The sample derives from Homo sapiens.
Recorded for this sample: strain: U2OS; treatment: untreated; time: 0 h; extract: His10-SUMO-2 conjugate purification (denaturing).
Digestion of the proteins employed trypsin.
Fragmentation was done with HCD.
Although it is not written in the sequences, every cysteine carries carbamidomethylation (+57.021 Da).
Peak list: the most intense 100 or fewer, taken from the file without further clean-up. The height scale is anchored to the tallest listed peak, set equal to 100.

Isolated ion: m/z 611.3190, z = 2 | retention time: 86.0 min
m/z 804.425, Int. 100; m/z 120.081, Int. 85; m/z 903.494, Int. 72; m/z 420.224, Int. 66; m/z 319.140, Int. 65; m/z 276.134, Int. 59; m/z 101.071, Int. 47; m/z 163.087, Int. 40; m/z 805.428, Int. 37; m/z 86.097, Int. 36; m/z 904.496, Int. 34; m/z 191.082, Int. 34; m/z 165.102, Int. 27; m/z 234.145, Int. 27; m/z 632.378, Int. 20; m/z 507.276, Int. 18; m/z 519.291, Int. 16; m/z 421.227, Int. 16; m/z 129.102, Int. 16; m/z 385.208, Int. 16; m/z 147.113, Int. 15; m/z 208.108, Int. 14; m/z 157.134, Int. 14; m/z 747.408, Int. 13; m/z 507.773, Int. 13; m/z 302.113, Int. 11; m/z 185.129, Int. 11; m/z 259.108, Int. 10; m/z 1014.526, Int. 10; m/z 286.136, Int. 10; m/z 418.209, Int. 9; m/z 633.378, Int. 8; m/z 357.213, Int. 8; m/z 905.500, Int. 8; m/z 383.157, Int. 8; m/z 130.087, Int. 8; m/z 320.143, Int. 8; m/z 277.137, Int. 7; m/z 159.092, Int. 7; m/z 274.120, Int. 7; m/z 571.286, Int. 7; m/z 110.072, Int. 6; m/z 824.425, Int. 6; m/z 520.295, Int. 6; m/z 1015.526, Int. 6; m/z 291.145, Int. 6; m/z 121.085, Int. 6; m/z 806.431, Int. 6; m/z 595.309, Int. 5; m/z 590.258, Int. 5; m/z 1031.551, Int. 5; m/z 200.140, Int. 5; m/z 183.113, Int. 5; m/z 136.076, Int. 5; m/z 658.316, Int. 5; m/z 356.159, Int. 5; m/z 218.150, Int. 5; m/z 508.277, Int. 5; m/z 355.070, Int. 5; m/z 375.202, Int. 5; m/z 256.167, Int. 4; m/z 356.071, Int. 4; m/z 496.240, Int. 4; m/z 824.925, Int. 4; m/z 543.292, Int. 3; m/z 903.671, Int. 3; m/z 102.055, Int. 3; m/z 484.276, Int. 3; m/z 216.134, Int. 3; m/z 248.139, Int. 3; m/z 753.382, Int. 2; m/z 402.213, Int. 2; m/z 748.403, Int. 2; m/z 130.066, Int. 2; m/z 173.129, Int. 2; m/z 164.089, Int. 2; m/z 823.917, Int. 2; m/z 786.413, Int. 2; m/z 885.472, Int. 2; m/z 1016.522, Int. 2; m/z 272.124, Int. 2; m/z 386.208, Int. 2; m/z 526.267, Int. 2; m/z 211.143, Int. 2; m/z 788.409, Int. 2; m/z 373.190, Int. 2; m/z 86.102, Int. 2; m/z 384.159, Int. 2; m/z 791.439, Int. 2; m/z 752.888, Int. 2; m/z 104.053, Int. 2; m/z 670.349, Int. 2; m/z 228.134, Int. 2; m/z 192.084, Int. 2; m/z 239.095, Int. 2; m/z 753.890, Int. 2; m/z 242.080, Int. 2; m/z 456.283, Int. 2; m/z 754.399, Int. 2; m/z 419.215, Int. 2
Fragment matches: 147.113 y1, 234.145 y2, 420.224 y3, 519.291 y4, 632.378 y5, 747.408 y6, 804.425 y7, 903.494 y8, 1031.551 y9, 191.082 b1, 319.140 b2, 418.209 b3, 590.258 b5, 129.102 y1-H2O, 130.087 y1-NH3, 216.134 y2-H2O, 402.213 y3-H2O, 786.413 y7-H2O, 1014.526 y9-NH3, 507.276 y9-H2O++, 302.113 b2-NH3, 163.087 a1, 291.145 a2, 200.140 internal QV-CO, 228.134 internal QV, 272.124 internal VGD, 274.120 internal WS, 373.190 internal VWS, 385.208 internal VGDL, 86.097 immonium L/I, 101.071 immonium Q, 120.081 immonium F, 159.092 immonium W, 121.085 immonium F isotope, 164.089 a1 isotope, 192.084 b1 isotope, 320.143 b2 isotope, 386.208 internal VGDL isotope, 419.215 b3 isotope, 421.227 y3 isotope, 520.295 y4 isotope, 633.378 y5 isotope, 805.428 y7 isotope, 806.431 y7 2nd isotope, 904.496 y8 isotope, 905.500 y8 2nd isotope, 1015.526 y9-NH3 isotope, 1016.522 y9-NH3 2nd isotope
Candidates, best first:
#1 [Carbamyl]-FQVGDLVWSK (very high)
Mods: carbamylation on the N-terminus
Elemental formula: C57H84N14O16
Monoisotopic mass: 1220.6190 Da
Precursor error: +3.7 ppm
Share of listed intensity explained: 75%
Protein match: Histone-lysine N-methyltransferase NSD3 (NSD3, Q9BZ95)
Order not fixed by the main ion series: none